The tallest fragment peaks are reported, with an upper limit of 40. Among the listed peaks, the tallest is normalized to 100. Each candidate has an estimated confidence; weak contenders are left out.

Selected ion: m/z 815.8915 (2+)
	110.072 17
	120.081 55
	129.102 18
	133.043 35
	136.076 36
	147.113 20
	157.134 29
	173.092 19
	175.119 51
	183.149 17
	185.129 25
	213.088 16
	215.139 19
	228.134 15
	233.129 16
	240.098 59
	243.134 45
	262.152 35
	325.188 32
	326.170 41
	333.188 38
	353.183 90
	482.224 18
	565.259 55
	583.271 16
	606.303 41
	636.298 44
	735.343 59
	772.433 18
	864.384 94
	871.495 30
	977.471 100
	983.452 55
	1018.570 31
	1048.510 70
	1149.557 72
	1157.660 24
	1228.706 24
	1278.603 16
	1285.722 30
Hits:
1. (pyro)-QQLETALEEC(cam)IASR | almost certain, 99%
Mods: cyclisation to pyroglutamate on the N-terminus and carbamidomethylation on C10
Elemental formula: C67H111N19O26S
Precursor mass error: +1.0 ppm
Share of listed intensity explained: 70%
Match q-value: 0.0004
Observed mass: 1629.768 Da
Peak annotations: y8 (977.471), y7 (864.384), b3 (353.183), y10 (1149.557), y9 (1048.510), b2 (240.098), y6 (735.343), b5-H2O (565.259), y1 (175.119), int(LE) (243.134), b6-H2O (636.298), y5 (606.303), y3 (333.188), y2 (262.152), C(cam) immonium (133.043), a3 (325.188), int(AL-CO) (157.134), int(AL) (185.129), int(TA) (173.092), int(LE-CO) (215.139), b4 (482.224), y11 (1278.603), b5 (583.271)

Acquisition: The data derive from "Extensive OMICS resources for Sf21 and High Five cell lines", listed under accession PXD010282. The study covers Spodoptera frugiperda and Trichoplusia ni. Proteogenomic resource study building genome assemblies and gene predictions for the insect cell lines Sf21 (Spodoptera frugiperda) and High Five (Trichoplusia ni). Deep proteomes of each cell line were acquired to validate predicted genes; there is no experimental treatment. Sample conditions: strain: Sf21; material: cells; extract: tryptic peptides, high pH reversed-phase prefractionated; method: MaxQuant Andromeda peak list, HCD FTMS. The protease used was trypsin. Peaks come from MaxQuant's processed lists, in which most multiply charged fragments are given as 1+.